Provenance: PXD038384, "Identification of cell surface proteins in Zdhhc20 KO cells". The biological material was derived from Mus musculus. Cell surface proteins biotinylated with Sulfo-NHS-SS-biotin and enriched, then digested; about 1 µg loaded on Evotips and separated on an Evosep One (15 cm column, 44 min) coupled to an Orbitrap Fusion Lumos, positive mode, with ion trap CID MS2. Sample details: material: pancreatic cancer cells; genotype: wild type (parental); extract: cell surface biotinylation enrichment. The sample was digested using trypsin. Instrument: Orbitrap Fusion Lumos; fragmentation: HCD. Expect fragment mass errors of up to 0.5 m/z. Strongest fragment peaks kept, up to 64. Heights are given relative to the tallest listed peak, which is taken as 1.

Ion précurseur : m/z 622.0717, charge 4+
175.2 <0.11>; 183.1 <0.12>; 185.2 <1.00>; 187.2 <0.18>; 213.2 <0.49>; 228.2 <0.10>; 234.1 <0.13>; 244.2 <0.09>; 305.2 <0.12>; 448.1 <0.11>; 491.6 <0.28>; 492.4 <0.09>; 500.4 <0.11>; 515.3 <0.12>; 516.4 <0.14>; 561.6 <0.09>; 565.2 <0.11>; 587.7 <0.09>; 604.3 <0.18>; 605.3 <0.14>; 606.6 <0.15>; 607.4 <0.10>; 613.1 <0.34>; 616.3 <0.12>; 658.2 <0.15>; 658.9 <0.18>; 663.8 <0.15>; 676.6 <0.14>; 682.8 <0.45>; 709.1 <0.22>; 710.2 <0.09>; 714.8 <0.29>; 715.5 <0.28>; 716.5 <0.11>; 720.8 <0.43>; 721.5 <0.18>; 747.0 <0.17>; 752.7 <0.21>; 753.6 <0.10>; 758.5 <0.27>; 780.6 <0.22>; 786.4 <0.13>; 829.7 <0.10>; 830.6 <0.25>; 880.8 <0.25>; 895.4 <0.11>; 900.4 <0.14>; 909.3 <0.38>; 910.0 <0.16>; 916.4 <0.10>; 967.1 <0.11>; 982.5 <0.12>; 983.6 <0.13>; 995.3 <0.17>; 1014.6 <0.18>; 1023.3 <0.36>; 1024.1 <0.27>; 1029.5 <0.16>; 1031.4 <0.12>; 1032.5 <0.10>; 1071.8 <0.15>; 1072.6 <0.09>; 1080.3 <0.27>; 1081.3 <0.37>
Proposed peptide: LVINGGN(+0.98)GTVEDRKPSELNGEASK (confidence 45%); or LVIN(+0.98)GGNGTVEDRKPSELNGEASK (confidence 25%); or LVINGGNGTVEDR(+0.98)KPSELNGEASK (confidence 5%); or LVINGGNGTVEDRKPSELNGEASK selected as M+1 (confidence 5%); or anything else (confidence 20%)
From protein: CD44 antigen (Cd44, P15379)
Fragment ions (first sequence):
185.2  a2
213.2  b2
234.1  y2
305.2  y3
516.4  y10(2+)
663.8  b13(2+) or y19(3+)
682.8  y20(3+)
720.8  y21(3+)
780.6  y14(2+) or b23(3+)
880.8  y16(2+)
909.3  y17(2+)
995.3  y19(2+)
1023.3  y20(2+)
1031.4  y10